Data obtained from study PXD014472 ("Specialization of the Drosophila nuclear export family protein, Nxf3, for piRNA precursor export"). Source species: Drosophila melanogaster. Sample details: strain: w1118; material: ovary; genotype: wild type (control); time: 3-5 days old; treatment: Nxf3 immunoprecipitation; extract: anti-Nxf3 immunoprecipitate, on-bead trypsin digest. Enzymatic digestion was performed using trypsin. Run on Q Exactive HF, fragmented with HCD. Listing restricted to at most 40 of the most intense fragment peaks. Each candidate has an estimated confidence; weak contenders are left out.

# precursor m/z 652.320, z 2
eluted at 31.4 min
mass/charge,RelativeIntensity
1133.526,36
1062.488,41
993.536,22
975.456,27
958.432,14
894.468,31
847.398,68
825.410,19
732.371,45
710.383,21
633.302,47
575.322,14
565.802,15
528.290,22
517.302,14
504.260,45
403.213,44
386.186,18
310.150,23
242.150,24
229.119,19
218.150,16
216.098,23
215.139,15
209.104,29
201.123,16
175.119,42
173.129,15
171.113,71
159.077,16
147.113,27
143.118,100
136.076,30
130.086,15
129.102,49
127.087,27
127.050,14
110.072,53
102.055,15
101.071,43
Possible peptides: {"GIASQDVETPMR": 0.99}
Molecular formula: C53H90N16O20S | Species: Drosophila melanogaster | Precursor neutral mass: 1302.625 Da
Fragment ions: a2 at 143.118, b2 at 171.113, y7 at 847.398, y5 at 633.302, y6 at 732.371, y4 at 504.260, y3 at 403.213, Imm-Q at 101.071, y1 at 175.119, y9 at 1062.488, y10 at 1133.526, y8 at 975.456, b3 at 242.150, internal SQ at 216.098, internal VE at 229.119, y3-NH3 at 386.186, internal VE-CO at 201.123, internal AS at 159.077, Imm-E at 102.055, y8-NH3 at 958.432